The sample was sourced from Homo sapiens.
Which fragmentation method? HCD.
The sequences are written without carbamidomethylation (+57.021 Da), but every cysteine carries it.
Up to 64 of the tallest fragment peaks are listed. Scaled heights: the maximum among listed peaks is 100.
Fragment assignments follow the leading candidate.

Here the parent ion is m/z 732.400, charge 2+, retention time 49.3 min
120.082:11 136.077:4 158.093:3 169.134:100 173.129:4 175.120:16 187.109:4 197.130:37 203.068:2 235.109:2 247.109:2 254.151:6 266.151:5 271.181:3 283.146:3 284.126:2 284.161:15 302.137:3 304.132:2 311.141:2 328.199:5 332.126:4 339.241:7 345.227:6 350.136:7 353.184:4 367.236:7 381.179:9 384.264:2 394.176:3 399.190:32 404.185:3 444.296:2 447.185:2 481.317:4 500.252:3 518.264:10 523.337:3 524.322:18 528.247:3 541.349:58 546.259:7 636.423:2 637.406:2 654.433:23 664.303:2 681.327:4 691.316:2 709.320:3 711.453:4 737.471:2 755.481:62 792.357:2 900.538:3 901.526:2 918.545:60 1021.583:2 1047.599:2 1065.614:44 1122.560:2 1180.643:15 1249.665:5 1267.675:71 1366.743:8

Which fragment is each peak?
y1 +R = 175.120; y3 +GI = 345.227; y4 +V = 444.296; y5 +P = 541.349; y6 +L = 654.433; y7 +T = 755.481; y8 +Y = 918.545; y9 +F = 1065.614; y10 +D = 1180.643; y11 +S = 1267.675; y12 +V = 1366.743; b2 +PV = 197.130; b3 +S = 284.161; b4 +D = 399.190; b5 +F = 546.259; b6 +Y = 709.320; y1-NH3 = 158.093; y2-NH3 = 271.181; y3-NH3 = 328.199; y5-NH3 = 524.322; y6-NH3 = 637.406; y7-H2O = 737.471; y8-H2O = 900.538; y8-NH3 = 901.526; y9-H2O = 1047.599; y11-H2O = 1249.665; b3-H2O = 266.151; b4-H2O = 381.179; b5-H2O = 528.247; b6-H2O = 691.316; b7-H2O = 792.357; a2 = 169.134; a5 = 518.264; a6 = 681.327; internal VS = 187.109; internal SD = 203.068; internal PVG = 254.151; internal FY-CO = 283.146; internal VSD-H2O = 284.126; internal VSD = 302.137; internal FY = 311.141; internal SDF-H2O = 332.126; internal SDF = 350.136; internal LPVG = 367.236; Imm-F = 120.082; Imm-Y = 136.077

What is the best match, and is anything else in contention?
PVSDFYTLPVGIR
Reliability: high